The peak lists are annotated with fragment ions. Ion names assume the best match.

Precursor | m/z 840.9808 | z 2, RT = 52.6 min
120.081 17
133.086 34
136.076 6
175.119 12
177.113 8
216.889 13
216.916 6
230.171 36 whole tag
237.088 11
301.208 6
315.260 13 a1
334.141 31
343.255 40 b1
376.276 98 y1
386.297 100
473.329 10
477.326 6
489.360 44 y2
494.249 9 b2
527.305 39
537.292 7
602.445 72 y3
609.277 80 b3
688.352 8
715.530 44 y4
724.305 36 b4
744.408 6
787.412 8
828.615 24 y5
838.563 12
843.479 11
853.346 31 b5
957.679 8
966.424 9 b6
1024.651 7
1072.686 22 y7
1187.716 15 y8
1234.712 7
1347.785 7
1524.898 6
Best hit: [TMT6plex]-IC[Trioxidation]DDELILIK[TMT6plex]
Chance of being right: 90%
PTMs: a TMT 6/10/11-plex tag on the N-terminus, trioxidation on C2 and a TMT 6/10/11-plex tag on K10; Molecular formula: C68[13C]8H131N13[15N]2O24S; Intensity explained: 60%; Bond coverage: 9 of 9; Source protein: T-complex protein 1 subunit alpha (Tcp1, P28480); Position in protein: 356-365; Neutral mass: 1679.947 Da

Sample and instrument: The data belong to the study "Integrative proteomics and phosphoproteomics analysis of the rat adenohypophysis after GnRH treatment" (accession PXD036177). The specimen is from Rattus norvegicus. The sample: material: adenohypophysis; multiplexed conditions: negative control and GnRH (gonadorelin) treated. Digestion of the proteins employed trypsin. The mass spectrometer used was Q Exactive HF, with HCD as the fragmentation method.